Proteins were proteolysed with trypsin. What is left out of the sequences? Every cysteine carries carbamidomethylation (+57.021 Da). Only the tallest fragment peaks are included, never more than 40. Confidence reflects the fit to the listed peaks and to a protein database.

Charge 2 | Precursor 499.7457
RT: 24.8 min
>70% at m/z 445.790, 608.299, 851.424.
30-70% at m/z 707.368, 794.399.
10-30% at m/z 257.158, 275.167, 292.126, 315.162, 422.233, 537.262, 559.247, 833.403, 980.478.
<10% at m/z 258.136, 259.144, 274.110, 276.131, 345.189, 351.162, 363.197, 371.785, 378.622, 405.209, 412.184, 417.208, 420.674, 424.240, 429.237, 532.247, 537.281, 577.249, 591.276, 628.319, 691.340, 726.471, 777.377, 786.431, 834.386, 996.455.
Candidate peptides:
#1 FGSVADFQK: confident
Chemical formula: C46H67N11O14; Calculated mass: 997.4869 Da; Precursor mass error: -10.1 ppm; Matched intensity: 69%; Bond coverage: 7 of 8; Neutral mass: 997.477 Da
Annotation: y2 (275.167), y3 (422.233), y4 (537.262), y5 (608.299), y6 (707.368), y7 (794.399), y8 (851.424), b3 (292.126), b6 (577.249), y2-H2O (257.158), y3-NH3 (405.209), y5-NH3 (591.276), y7-NH3 (777.377), y8-H2O (833.403), y8-H2O²⁺ (417.208), b6-H2O (559.247), int. FQ (276.131), int. GSVA (315.162)